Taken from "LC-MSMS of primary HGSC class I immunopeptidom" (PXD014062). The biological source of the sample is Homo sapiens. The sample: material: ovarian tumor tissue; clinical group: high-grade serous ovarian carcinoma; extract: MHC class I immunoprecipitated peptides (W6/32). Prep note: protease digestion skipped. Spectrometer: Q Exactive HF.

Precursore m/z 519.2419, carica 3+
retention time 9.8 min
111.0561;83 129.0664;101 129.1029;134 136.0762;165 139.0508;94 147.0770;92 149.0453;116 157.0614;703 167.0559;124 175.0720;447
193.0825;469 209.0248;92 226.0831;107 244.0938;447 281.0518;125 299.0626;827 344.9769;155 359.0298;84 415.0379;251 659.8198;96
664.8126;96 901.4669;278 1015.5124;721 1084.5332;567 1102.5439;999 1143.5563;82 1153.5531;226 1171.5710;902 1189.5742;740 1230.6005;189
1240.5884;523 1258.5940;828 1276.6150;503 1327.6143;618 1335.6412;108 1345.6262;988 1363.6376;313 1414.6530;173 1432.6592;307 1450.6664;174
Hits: {"KPRNQGGYGGSSSSSS": "90%"}
Intensity explained: 61%
Measured neutral mass: 1554.704 Da
Residues whose order the peaks leave open: K1-Y8
Peak labels: imm(Y) (136.0762); y2-H2O (175.0720); y2 (193.0825); b8 (901.4669); b10 (1015.5124); b11-H2O (1084.5332); b11 (1102.5439); b12-H2O (1171.5710); b12 (1189.5742); b13-H2O (1258.5940); b13 (1276.6150); a14 (1335.6412); b14-H2O (1345.6262); b14 (1363.6376); b15-H2O (1432.6592); b15 (1450.6664)